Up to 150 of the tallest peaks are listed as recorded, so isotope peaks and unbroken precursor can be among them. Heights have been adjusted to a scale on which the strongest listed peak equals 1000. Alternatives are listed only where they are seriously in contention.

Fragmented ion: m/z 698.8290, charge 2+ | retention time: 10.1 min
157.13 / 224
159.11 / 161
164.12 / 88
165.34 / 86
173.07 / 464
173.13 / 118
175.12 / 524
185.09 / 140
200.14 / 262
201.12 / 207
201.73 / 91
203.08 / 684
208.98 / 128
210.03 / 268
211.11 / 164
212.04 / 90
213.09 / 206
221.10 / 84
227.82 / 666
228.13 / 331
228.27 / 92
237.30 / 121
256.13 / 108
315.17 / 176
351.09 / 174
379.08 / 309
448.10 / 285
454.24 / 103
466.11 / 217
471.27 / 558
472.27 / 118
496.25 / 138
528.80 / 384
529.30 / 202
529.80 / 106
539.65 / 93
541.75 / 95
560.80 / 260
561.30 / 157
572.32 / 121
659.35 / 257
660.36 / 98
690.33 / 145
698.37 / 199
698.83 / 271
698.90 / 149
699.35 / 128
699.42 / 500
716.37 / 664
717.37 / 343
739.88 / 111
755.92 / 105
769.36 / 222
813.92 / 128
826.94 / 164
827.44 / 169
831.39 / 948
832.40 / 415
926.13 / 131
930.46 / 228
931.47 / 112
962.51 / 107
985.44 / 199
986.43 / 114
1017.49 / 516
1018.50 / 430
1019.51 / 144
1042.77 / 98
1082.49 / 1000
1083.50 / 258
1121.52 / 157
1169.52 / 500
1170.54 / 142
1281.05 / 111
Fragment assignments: 175.12: y(1), 200.14: a(2), 211.11: b(2)-NH3, 228.13: b(2), 315.17: b(3), 496.25: y(4), 541.75: y(9)(2+), 698.83: p(2+), 769.36: y(6), 985.44: y(8), 1082.49: y(9), 1083.50: y(9) iso1, 1169.52: y(10)
Plausible peptides: {"NLSPSESWSYAR": "99%"}
Molecular formula: C61H89N17O21
Theoretical neutral mass: 1395.6419 Da
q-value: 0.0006

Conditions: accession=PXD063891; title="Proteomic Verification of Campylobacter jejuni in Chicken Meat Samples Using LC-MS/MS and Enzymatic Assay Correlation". Conditions of this sample: material: bacterial colonies isolated from retail chicken meat; medium: selective agar, microaerobic, 37 °C; extract: whole-cell lysate, in-gel trypsin digest. The protease used was trypsin. Source instrument: Orbitrap Exploris 240.